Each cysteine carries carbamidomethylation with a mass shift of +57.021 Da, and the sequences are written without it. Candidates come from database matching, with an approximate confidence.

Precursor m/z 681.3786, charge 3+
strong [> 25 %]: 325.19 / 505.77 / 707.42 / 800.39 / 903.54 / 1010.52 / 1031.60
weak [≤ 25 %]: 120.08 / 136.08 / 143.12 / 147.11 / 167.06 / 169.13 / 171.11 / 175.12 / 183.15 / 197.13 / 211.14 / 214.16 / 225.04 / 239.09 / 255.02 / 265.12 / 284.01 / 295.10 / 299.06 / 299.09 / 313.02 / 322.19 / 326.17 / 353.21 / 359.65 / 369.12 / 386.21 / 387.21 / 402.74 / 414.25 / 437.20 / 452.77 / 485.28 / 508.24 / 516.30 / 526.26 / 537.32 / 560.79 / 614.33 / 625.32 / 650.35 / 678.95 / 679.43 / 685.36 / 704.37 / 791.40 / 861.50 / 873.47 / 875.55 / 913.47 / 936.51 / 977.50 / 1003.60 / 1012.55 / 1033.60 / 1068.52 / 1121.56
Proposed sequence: AVSRPPVPVQPLDAEVPNR selected as M+1 (prob. 90%)
Modifications: none
Chemical formula: C90H149N27O27
Bond coverage: 13 of 18
Species: Homo sapiens
Neutral mass: 2041.114 Da (M+1 peak)
Stretches of unproven order: A1-V2, S3-R4, P5-V7, P17-N18
Peak assignments:
* 1010.52 = y9
* 707.42 = b7
* 1031.60 = b10
* 505.77 = y9^2
* 800.39 = y7
* 903.54 = b9
* 325.19 = int(PVQ)
* 386.21 = y3
* 485.28 = y4
* 685.36 = y6
* 402.74 = b8^2
* 560.79 = y10-18^2
* 875.55 = a9
* 143.12 = a2
* 913.47 = y8
* 183.15 = int(PL-28)
* 197.13 = int(PV)
* 516.30 = b10^2
* 326.17 = int(PLD)
* 614.33 = y5
* 679.43 = a7
* 169.13 = int(PV-28)
* 1003.60 = a10
* 171.11 = b2
* 625.32 = int(PLDAEV)
* 175.12 = y1
* 1121.56 = y10-17
* 414.25 = b4
* 650.35 = int(PVQPLD)
* 211.14 = int(PL)

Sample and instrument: The sample under study is from Homo sapiens. Fragmentation by HCD.